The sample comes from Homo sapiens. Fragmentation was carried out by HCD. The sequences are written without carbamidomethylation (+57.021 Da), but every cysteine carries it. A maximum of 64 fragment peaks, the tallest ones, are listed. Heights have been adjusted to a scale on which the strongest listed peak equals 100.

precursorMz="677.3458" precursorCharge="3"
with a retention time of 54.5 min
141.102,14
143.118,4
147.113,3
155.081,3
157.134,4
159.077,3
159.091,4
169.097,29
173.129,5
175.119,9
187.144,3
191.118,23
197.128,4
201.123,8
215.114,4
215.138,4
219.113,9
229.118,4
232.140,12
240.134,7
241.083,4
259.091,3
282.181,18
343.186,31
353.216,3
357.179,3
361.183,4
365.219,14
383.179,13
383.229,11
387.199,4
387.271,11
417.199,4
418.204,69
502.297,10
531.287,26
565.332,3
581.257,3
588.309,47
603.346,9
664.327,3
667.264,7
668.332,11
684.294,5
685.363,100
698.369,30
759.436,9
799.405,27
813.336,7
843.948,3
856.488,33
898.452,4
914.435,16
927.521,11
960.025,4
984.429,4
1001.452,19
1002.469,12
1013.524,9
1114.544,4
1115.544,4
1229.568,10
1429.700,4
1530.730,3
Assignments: y2 +RG 232.14, y3 +E 361.18, y4 +G 418.20, y5 +L 531.29, y6 +G 588.31, y7 +P 685.36, y7++ 343.19, y8 +N 799.41, y9 +D 914.44, y10 +S 1001.45, y11 +L 1114.54, y12 +D 1229.57, y14 +SL 1429.70, y15 +T 1530.73, b2 +AF 219.11, b4 +PA 387.20, y2-NH3 215.11, y7-NH3 668.33, y10-NH3 984.43, b9-H2O 898.45, a2 191.12, PA-CO internal 141.10, PG internal 155.08, PA internal 169.10, SL-CO internal 173.13, LT-CO internal 187.14, LT-H2O internal 197.13, SL internal 201.12, LT internal 215.14, LD internal 229.12, PAL internal 282.18, GLGE internal 357.18, PALT internal 383.23, TSLD internal 417.20, y11 13C 1115.54
First choice: AFPALTSLDLSDNPGLGERG [99%]
Mods: none; Chemical formula: C88H140N24O31; Intensity explained: 69%; Taxon: Homo sapiens; Precursor neutral mass: 2029.016 Da; Order not shown by the fragments: A1-F2, P3-A4, S7-L8, R19-G20